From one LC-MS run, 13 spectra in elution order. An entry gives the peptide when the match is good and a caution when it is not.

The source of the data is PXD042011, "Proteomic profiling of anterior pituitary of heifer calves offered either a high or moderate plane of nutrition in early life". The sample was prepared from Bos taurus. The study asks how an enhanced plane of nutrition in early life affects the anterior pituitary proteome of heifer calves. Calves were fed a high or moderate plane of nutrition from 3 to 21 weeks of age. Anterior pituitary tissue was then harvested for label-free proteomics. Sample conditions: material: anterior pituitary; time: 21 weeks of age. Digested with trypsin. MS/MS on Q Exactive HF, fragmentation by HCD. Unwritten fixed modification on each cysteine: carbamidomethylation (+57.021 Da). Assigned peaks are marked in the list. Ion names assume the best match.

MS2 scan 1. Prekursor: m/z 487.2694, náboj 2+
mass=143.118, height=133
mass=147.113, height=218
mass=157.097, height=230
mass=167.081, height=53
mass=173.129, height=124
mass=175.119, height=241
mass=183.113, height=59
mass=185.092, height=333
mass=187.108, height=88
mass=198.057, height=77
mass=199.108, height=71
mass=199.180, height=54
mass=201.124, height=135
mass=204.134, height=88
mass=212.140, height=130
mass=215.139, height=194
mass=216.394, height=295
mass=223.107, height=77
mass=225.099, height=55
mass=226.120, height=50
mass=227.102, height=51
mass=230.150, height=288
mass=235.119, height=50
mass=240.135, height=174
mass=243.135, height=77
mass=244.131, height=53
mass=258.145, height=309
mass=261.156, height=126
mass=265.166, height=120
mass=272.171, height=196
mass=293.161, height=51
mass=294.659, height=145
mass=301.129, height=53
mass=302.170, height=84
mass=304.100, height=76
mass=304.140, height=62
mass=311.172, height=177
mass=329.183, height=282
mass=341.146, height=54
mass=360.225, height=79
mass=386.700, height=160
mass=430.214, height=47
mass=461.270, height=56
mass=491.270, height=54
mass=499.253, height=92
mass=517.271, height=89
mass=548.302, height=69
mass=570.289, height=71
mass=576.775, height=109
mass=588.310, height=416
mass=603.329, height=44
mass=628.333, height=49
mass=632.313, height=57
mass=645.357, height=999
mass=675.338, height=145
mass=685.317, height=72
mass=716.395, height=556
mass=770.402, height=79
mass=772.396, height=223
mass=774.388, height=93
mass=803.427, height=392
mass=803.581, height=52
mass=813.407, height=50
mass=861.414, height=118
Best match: none found
Precursor neutral mass: 972.524 Da

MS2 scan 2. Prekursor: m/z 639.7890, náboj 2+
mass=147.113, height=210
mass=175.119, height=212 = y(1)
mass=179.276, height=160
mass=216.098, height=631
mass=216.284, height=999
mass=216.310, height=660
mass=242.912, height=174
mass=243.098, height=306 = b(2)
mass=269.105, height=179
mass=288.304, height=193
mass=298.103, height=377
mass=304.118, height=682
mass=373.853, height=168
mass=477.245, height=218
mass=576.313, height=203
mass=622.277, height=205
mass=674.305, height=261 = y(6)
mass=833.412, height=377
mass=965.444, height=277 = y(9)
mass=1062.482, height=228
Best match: [+42.0106]-AEAPGHPGSEER (medium, 70%)
Precursor neutral mass: 1277.563 Da

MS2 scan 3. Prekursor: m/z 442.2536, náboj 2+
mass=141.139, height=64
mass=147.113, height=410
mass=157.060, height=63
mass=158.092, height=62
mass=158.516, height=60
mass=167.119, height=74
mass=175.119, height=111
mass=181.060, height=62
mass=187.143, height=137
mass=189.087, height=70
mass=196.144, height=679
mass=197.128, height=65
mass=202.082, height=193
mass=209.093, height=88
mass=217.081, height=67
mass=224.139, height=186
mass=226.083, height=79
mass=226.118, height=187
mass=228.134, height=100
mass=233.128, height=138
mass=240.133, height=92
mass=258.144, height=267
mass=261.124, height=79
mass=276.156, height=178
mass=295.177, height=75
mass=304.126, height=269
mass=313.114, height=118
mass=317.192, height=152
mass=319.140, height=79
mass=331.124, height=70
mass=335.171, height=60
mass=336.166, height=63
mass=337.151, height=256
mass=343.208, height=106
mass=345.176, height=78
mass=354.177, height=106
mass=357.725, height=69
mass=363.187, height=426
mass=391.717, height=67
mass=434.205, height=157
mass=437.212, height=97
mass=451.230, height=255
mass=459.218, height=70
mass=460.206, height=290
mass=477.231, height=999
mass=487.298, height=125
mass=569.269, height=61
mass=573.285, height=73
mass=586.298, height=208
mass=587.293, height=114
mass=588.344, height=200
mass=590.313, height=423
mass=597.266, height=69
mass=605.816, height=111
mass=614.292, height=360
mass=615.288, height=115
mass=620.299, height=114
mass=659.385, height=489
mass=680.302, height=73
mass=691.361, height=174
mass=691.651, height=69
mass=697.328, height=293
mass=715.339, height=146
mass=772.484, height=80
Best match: none found
Precursor neutral mass: 882.493 Da

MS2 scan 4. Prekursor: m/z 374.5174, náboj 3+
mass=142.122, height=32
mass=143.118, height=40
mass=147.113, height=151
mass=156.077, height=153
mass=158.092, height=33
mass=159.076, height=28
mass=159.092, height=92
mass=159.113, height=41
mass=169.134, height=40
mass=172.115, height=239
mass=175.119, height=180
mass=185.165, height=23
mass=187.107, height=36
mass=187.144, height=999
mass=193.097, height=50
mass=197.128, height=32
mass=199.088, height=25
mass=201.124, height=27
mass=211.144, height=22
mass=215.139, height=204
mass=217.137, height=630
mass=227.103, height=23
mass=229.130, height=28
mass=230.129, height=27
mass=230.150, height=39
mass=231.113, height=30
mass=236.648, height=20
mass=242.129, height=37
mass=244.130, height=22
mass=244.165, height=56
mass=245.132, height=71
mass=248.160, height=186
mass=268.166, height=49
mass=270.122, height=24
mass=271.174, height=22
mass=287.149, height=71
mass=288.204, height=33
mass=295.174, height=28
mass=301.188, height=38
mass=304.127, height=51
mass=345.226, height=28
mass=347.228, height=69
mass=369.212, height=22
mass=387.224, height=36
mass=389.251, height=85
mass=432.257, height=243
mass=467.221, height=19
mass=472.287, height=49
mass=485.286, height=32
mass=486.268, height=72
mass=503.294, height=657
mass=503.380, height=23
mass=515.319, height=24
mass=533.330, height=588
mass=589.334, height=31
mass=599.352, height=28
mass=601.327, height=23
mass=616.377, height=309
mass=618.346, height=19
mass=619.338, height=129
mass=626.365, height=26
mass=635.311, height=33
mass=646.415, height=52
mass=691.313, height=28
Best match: unknown
Precursor neutral mass: 1120.530 Da

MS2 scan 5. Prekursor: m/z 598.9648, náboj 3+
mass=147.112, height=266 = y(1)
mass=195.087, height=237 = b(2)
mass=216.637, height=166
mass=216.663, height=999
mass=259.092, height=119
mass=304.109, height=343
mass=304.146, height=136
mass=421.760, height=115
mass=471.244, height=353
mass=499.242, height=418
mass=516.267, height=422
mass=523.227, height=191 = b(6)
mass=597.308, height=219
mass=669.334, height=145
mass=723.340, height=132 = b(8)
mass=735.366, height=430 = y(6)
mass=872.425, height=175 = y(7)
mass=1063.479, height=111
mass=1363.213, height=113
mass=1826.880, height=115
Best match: HGAGAEISTVHPEQYAK (fairly high, 90%)
Formula: C78H119N23O26
Precursor mass error: +1.6 ppm
Precursor neutral mass: 1793.873 Da

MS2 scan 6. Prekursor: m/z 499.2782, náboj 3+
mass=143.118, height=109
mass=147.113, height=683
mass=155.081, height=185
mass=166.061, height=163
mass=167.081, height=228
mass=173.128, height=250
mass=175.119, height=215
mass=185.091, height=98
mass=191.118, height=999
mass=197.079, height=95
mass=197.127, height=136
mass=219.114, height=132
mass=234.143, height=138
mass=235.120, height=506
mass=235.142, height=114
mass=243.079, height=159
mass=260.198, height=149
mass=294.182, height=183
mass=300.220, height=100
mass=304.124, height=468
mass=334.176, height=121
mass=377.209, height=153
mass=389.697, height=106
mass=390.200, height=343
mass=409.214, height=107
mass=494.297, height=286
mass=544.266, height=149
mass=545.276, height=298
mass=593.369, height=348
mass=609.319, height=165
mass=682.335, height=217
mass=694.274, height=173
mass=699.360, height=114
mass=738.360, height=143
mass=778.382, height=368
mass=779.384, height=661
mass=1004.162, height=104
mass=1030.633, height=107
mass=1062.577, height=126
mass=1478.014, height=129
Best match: unidentified
Precursor neutral mass: 1494.813 Da

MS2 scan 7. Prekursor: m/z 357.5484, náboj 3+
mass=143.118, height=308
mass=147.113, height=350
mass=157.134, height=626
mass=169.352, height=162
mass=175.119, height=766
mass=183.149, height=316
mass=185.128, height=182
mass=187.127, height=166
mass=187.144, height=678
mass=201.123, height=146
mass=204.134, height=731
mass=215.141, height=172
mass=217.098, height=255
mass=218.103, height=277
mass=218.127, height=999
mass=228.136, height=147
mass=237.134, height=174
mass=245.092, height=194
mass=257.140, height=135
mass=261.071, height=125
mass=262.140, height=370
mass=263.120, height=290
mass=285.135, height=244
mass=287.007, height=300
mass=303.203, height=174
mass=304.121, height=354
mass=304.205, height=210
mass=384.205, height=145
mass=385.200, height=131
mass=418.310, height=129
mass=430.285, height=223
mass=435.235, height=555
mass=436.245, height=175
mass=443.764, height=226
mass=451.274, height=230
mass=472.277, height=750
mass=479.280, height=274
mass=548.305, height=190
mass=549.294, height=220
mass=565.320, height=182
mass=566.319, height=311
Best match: none found
Precursor neutral mass: 1069.623 Da

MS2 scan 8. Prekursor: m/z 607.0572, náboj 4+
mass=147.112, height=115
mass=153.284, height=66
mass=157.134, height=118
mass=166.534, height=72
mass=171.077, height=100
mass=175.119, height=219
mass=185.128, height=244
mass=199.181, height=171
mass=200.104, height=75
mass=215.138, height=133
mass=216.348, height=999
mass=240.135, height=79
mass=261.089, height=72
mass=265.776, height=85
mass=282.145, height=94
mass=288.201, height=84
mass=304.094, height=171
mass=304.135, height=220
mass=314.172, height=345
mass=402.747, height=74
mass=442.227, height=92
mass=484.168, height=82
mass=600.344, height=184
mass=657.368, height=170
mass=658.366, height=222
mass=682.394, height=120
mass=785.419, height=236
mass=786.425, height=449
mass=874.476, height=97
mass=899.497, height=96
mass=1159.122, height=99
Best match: no reliable match
Precursor neutral mass: 2424.200 Da

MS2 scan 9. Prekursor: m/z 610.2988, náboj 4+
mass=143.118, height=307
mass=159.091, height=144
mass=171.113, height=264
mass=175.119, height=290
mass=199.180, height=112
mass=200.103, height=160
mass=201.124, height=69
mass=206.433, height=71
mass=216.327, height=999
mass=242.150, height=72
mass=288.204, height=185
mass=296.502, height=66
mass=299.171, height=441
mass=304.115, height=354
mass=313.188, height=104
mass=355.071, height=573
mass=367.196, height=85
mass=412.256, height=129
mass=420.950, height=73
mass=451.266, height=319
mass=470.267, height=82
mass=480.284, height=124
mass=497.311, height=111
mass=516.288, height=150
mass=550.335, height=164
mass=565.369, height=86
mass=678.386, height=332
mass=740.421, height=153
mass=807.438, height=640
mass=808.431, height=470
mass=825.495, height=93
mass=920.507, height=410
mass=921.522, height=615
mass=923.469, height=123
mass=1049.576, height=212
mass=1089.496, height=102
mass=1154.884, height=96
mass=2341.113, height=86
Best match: unidentified
Precursor neutral mass: 2437.166 Da
Several fragments fit a peptide of similar m/z: VAQLEQVYIR (2+), giving 171.113: b(2), 175.119: y(1), 288.204: y(2), 299.171: b(3), 412.256: b(4), 451.266: y(3), 550.335: y(4), 807.438: y(6)

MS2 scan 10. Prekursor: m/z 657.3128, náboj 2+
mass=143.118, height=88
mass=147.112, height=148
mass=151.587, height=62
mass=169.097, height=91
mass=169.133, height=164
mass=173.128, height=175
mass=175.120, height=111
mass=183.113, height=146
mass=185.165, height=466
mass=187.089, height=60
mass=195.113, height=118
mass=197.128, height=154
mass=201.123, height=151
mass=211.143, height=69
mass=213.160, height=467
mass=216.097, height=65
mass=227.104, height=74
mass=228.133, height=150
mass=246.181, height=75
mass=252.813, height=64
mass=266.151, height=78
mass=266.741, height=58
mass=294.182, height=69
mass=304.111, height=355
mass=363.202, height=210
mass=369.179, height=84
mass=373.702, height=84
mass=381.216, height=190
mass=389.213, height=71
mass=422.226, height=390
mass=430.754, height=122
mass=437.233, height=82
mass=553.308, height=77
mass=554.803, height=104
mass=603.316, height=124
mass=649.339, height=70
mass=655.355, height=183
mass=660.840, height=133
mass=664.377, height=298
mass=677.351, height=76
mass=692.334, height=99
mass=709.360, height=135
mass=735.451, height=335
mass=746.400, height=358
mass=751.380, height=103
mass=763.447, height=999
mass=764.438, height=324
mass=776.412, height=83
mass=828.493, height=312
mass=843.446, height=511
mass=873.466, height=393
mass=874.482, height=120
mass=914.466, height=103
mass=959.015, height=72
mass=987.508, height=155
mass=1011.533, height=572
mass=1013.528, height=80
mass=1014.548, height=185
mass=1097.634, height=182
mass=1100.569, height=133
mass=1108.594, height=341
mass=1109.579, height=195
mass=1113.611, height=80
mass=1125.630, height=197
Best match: none found
Precursor neutral mass: 1312.611 Da
Several fragments fit a peptide of similar m/z: VPERAPLPPPAPPQFQAR (3+), giving 175.120: y(1), 197.128: b(2), 553.308: b(5), 649.339: y(5), 763.447: b(7), 843.446: y(7), 1011.533: y(9), 1108.594: y(10)

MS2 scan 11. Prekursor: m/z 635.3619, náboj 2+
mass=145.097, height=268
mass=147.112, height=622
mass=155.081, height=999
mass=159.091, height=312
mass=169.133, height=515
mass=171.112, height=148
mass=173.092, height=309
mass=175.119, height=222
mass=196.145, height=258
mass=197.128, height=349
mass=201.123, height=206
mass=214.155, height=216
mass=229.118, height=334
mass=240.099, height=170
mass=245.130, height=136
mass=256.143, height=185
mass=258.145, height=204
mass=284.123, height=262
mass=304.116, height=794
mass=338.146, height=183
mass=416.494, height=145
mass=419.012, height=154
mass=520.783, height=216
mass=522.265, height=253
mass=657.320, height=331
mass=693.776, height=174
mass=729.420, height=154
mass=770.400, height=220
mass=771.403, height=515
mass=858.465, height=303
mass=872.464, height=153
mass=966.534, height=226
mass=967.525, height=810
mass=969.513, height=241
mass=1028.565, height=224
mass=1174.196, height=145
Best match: no confident match
Precursor neutral mass: 1268.709 Da

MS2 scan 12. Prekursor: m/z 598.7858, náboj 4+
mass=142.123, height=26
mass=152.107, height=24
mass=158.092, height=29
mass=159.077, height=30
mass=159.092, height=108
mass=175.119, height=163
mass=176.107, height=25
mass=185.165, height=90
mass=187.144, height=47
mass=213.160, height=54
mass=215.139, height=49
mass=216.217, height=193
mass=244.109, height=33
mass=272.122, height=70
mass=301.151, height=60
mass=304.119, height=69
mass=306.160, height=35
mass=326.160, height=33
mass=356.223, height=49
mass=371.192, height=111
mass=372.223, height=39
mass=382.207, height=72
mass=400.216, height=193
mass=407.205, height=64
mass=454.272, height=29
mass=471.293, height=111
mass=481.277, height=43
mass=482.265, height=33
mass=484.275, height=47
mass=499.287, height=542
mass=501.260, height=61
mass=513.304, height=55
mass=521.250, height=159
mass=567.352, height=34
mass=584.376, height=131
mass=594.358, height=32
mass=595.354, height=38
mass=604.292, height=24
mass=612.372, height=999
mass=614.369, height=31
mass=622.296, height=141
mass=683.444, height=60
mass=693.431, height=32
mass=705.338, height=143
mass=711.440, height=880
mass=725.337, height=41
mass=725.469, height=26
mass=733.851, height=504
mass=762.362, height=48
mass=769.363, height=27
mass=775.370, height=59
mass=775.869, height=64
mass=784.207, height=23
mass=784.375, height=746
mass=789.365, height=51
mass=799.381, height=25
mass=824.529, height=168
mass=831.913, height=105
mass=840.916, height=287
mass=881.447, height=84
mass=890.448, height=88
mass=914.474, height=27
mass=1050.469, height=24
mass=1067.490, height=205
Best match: no peptide assigned
Precursor neutral mass: 2391.114 Da
Several fragments fit a peptide of similar m/z: KGDVVIVLTGWRPGSGFTNTMR (4+), giving 175.119: y(1), 301.151: b(3), 306.160: y(2), 400.216: b(4), 407.205: y(3), 499.287: b(5), 521.250: y(4), 612.372: b(6), 622.296: y(5), 711.440: b(7), 769.363: y(6), 824.529: b(8), 1067.490: y(10)

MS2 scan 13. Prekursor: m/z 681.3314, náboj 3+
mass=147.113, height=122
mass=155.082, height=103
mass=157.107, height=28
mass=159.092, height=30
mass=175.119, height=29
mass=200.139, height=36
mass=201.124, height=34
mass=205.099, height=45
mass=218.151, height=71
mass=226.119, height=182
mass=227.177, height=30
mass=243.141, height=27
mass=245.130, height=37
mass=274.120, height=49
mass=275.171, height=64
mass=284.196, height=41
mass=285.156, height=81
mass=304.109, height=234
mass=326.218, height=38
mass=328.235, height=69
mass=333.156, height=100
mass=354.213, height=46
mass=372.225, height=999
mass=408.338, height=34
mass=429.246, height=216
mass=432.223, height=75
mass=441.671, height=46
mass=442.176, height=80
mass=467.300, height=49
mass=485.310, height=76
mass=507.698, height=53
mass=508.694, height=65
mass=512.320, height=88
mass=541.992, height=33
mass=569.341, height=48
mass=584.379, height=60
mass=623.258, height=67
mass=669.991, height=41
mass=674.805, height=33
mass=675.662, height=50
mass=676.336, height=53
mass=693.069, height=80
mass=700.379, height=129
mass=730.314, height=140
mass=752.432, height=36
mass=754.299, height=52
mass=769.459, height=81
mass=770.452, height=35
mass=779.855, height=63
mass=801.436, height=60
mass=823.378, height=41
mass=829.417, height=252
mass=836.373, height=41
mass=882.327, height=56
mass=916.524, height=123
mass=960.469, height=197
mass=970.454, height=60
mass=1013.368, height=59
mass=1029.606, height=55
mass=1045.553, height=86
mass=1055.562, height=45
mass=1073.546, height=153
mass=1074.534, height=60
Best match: unidentified
Precursor neutral mass: 2040.972 Da